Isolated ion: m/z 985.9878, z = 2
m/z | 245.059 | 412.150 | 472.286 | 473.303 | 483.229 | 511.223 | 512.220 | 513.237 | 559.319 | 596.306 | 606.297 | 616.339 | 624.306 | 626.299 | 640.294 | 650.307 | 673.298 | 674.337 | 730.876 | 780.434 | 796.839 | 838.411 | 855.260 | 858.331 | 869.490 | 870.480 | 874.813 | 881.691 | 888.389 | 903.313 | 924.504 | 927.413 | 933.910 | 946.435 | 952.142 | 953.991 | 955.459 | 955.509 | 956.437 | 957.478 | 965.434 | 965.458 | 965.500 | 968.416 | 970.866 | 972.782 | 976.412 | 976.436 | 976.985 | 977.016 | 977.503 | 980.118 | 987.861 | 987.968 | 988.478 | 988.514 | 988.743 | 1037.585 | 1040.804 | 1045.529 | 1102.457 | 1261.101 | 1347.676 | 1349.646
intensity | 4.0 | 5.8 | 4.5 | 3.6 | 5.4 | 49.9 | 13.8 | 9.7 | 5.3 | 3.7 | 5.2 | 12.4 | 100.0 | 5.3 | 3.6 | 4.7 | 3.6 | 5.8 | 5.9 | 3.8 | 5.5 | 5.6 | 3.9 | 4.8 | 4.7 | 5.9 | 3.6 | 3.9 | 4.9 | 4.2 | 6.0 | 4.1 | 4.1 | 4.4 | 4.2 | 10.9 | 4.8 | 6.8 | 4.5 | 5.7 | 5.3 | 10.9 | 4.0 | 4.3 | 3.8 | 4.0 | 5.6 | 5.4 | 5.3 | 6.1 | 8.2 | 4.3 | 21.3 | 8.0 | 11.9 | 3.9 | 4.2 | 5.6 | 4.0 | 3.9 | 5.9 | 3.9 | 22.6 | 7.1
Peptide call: TM(ox)YVIPFSM(ox)GPVGSPLSR
Posterior probability: 0.90
Mods: oxidation on M2 and oxidation on M9 | Error: -1.6 ppm | Intensity explained: 48% | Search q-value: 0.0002 | Protein match: Phosphoenolpyruvate carboxykinase [GTP], mitochondrial (PCK2, F1MDS3)
Ions assigned:
b5: 624.306
b4: 511.223
y13: 1347.676
y6: 616.339
p-CH4SO++: 953.991
y14++: 730.876
b3: 412.150
y13++: 674.337
a4: 483.229
y5: 559.319
p-H2O++: 976.985
b5-H2O: 606.297
b8: 955.459
y9: 869.490
y4: 472.286
a5: 596.306

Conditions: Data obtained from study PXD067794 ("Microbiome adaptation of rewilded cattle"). This sample is of Bos taurus origin. Recorded for this sample: material: feces; setting: rewilded free-ranging herd, forest and coastal foraging; extract: microbial cell protein, in-gel tryptic digest. For digestion, trypsin was used. For these measurements the instrument was timsTOF Pro.